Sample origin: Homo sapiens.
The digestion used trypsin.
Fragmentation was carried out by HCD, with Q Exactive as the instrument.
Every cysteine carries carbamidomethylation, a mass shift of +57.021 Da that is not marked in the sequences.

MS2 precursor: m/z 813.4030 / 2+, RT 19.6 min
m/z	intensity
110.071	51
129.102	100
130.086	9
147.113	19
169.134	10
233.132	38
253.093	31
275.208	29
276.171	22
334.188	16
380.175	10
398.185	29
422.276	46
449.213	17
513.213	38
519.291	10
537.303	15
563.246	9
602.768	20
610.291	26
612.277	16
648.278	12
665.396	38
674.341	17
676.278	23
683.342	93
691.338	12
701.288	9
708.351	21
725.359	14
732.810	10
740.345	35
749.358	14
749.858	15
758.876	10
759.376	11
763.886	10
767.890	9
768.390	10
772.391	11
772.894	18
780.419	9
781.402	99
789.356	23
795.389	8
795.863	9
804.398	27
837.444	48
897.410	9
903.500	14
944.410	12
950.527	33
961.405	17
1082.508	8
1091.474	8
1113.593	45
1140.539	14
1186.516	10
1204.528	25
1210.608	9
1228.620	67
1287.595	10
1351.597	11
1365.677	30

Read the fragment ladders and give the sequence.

The precursor ion (m/z 813.4030, charge 2+) has a neutral mass of 1624.791 Da.

y-ion series, C-terminus onward, starting at 19.018 (water plus a proton):
y1 147.113: +128.095 = K
y2 275.208: +128.095 = K
y3 422.276: +147.068 = F
y4 537.303: +115.027 = D
y5 665.396: +128.093 = K
y6 780.419: +115.023 = D
y7 837.444: +57.025 = G
y8 950.527: +113.083 = L/I
y9 1113.593: +163.066 = Y
y10 1228.620: +115.027 = D
y11 1365.677: +137.057 = H
From the final y ion to the full peptide (MH+): 260.12 = a gap that may be L/I + M(+15.99), or P + Y (this step gives no order)

b ladder, starting at 1.007 for a proton, read from the N-terminus:
b 398.185: +397.178 = unidentified residues
b 513.213: +115.028 = D
b 676.278: +163.065 = Y
b 789.356: +113.078 = L/I
b 961.405: +172.049 = a gap that may be D + G (this step gives no order)
b 1204.528: +243.123 = a gap that may be D + K, or R + S (this step gives no order)
b 1351.597: +147.069 = F
From the final b ion to the whole peptide (MH+ minus water): 256.19 = a gap consistent with K + K

Putting the steps together: [gap 260.12]HDYLGDKDFKK. This is not a full sequence. I and L are not distinguished.

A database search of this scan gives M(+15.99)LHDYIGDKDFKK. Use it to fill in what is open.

- M(+15.99)L: calculated 260.119, observed 260.12
The whole peptide comes to 1624.792 Da, against 1624.791 measured.

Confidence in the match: 99%
Identified fragments:
- 129.102: y1-H2O
- 781.402: prec-CH4SO 2+
- 683.342: y11 2+
- 1228.620: y10
- 110.071: immonium H
- 837.444: y7
- 422.276: y3
- 1113.593: y9
- 665.396: y5
- 233.132: a2
- 513.213: b4
- 740.345: b12 2+
- 950.527: y8
- 253.093: int(HD)
- 1365.677: y11
- 398.185: b3
- 275.208: y2
- 804.398: prec-H2O 2+
- 1204.528: b10
- 789.356: b6
- 676.278: b5
- 276.171: int(FK)
- 602.768: b10 2+
- 147.113: y1
- 961.405: b8
- 449.213: b4-CH4SO
- 674.341: y11-H2O 2+
- 334.188: b3-CH4SO
- 612.277: b5-CH4SO
- 537.303: y4
- 725.359: b6-CH4SO
- 648.278: a5
- 1351.597: b11
- 519.291: y4-H2O
- 1186.516: b10-H2O
- 380.175: b3-H2O
- 1287.595: b11-CH4SO
- 130.086: y1-NH3
- 1210.608: y10-H2O
- 897.410: b8-CH4SO
- 780.419: y6